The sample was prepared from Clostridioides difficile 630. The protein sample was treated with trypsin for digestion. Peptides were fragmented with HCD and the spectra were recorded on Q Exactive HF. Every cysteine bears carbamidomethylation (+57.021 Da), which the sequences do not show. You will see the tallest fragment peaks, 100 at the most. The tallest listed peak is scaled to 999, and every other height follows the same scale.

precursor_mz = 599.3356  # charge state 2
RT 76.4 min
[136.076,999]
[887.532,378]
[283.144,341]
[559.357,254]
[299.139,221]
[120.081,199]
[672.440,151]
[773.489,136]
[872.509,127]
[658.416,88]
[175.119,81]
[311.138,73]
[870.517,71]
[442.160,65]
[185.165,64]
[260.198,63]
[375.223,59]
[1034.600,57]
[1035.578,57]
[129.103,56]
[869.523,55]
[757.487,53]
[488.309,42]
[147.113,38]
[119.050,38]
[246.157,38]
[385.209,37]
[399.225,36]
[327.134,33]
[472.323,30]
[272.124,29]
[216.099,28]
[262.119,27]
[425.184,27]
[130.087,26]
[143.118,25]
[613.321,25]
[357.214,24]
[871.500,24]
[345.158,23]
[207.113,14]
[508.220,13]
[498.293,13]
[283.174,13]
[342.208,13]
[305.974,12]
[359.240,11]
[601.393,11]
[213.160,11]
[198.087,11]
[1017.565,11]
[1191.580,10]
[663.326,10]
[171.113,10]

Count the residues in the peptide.
10 amino acid residues.

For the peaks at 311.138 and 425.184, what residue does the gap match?
The separation is 114.046, consistent with asparagine (N) at residue mass 114.043.

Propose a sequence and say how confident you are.
YFNTISLIAR, 99%

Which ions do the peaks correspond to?
imm(F) (120.081) | imm(Y) (136.076) | y1 (175.119) | internal NT-H2O (198.087) | internal NT (216.099) | y2 (246.157) | internal FN (262.119) | a2 (283.144) | b2 (311.138) | y3 (359.240) | b3 (425.184) | y4 (472.323) | b4-H2O (508.220) | y5 (559.357) | y6 (672.440) | y7 (773.489) | y8-H2O (869.523) | y8 (887.532) | y9-NH3 (1017.565) | y9 (1034.600)
Probable co-eluting peptide: YYDVGIIDLK (2+), giving y1 (147.113) | y2 (260.198) | b2 (327.134) | y3 (375.223) | b3 (442.160) | y4 (488.309) | y5 (601.393) | y6 (658.416) | y7 (757.487) | y8 (872.509) | y9 (1035.578)